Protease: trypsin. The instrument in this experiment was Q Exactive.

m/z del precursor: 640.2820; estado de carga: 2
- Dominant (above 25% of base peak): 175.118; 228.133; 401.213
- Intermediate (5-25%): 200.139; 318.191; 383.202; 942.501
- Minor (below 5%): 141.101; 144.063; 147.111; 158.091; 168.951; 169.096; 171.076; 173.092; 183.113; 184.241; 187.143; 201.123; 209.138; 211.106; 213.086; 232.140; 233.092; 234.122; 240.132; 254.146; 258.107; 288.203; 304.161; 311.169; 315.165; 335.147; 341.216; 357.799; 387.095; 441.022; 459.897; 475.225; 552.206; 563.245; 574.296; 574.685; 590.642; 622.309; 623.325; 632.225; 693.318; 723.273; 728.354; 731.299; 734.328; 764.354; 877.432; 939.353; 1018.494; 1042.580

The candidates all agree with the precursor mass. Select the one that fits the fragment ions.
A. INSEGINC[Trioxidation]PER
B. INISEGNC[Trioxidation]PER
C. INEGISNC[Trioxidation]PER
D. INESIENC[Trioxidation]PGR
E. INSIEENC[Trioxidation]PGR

Answer: B

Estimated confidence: fairly high, 90%
Peak annotations: 401.213: y3; 228.133: b2; 175.118: y1; 383.202: y3-18; 200.139: a2; 728.354: b7; 183.113: IS-18 internal; 552.206: y4; 723.273: y6; 304.161: y2; 939.353: y8; 211.106: b2-17; 341.216: b3; 315.165: NIS internal; 201.123: IS internal; 158.091: y1-17